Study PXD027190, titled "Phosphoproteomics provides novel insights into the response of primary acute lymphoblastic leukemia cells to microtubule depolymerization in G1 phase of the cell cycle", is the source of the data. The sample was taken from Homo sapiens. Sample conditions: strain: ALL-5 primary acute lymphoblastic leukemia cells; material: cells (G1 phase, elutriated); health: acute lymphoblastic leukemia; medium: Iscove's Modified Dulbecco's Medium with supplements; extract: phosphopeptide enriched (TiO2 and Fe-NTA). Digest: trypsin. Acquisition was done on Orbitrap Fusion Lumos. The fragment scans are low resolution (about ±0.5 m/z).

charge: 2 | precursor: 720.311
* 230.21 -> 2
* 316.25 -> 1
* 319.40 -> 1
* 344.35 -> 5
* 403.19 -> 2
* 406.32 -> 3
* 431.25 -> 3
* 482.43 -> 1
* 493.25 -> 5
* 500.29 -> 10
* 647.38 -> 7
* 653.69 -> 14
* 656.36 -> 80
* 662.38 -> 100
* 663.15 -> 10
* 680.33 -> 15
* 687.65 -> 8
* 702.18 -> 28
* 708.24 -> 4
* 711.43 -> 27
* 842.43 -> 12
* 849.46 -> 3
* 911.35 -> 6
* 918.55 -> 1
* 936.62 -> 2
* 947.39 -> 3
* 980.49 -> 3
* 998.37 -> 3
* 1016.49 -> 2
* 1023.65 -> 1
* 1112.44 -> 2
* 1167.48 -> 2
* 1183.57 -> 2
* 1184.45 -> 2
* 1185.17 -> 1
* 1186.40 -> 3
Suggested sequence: [TMT6plex]-NSS[Phospho]WYSSGSR, 95%
Modifications: a TMT 6/10/11-plex tag on the N-terminus and phosphorylation on S3 | Theoretical neutral mass: 1438.6081 Da | Matched intensity: 45% | Protein match: Spermatogenesis-associated serine-rich protein 2 (SPATS2, Q86XZ4) | Location: 478-487 | Neutral mass: 1438.607 Da
Explained peaks:
316.25  a_1
344.35  b_1
406.32  y_4
431.25  b_2
493.25  y_5
500.29  b_3-H3PO4
656.36  y_6
711.43  precursor-H2O 2+
842.43  y_7
849.46  b_5-H3PO4
911.35  y_8-H3PO4
936.62  b_6-H3PO4
947.39  b_5
998.37  y_9-H3PO4
1016.49  b_6-H2O
1023.65  b_7-H3PO4
1167.48  b_9-H3PO4